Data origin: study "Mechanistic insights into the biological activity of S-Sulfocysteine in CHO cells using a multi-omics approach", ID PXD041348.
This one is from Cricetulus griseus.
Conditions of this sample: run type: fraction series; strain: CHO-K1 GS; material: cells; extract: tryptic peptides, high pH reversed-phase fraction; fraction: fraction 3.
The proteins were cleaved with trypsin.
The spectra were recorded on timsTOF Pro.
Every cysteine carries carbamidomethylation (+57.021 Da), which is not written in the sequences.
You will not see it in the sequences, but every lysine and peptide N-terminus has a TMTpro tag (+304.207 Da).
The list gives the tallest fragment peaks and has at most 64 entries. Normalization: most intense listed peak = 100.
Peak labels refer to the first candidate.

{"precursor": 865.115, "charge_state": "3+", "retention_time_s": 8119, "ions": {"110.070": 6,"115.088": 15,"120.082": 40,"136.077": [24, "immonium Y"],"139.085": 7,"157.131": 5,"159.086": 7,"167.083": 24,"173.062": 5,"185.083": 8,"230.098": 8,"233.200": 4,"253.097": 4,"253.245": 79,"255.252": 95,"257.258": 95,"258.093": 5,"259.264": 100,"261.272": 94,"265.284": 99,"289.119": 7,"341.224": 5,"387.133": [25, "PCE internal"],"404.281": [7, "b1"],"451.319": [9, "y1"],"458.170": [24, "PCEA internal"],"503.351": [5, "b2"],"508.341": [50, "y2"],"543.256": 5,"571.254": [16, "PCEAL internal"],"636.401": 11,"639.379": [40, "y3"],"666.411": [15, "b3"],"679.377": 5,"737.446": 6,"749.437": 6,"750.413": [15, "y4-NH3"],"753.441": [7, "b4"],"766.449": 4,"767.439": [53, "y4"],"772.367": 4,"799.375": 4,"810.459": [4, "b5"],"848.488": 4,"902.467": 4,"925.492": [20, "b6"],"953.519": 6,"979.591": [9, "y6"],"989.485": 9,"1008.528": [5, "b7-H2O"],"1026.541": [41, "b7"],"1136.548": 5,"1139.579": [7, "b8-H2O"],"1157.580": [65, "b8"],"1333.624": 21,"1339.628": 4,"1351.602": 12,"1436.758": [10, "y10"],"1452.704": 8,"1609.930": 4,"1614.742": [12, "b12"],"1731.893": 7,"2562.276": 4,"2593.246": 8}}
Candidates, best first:
* VVYSGDTMPCEALVQMGK - confident, 99%
Cleavages seen: 13 of 17; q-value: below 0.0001; Organism: Cricetulus griseus